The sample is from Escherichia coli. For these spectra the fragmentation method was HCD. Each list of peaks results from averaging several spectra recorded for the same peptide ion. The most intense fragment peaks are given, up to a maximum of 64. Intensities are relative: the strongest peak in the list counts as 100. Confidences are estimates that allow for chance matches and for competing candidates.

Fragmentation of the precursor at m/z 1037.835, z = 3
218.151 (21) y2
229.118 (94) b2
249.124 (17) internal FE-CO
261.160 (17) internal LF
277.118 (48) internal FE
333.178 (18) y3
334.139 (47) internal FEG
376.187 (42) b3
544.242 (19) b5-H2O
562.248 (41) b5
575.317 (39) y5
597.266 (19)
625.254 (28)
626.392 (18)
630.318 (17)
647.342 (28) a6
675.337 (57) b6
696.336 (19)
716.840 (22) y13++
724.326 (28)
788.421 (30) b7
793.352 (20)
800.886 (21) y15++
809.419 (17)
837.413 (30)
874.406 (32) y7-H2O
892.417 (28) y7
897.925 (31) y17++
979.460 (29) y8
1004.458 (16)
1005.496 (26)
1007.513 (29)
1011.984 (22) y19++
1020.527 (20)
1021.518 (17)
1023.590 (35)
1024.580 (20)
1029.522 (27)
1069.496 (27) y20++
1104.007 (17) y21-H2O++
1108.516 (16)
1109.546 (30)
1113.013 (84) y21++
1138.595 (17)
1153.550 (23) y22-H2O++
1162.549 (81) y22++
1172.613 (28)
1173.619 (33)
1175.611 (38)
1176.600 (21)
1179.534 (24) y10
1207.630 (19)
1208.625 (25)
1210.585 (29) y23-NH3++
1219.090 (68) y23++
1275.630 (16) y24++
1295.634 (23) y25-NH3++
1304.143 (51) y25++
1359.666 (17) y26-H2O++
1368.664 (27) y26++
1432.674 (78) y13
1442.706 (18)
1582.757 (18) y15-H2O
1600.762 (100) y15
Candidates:
- DLFEGLLVSDLDGHPAPGVAESW(ox)DNKDAK (very high)
Calculated monoisotopic mass: 3110.4833 Da
Explained intensity: 69%
Backbone bonds with an ion: 18 of 28
Protein: Periplasmic oligopeptide-binding protein OppA (oppA, P23843)
Position in protein: 68-96
Species: Escherichia coli
Order not fixed by the main ion series: D1-L2, L11-D12, G13-H14, P15-A16, P17-V19, A20-E21, W23-D24, N25-K26, A28-K29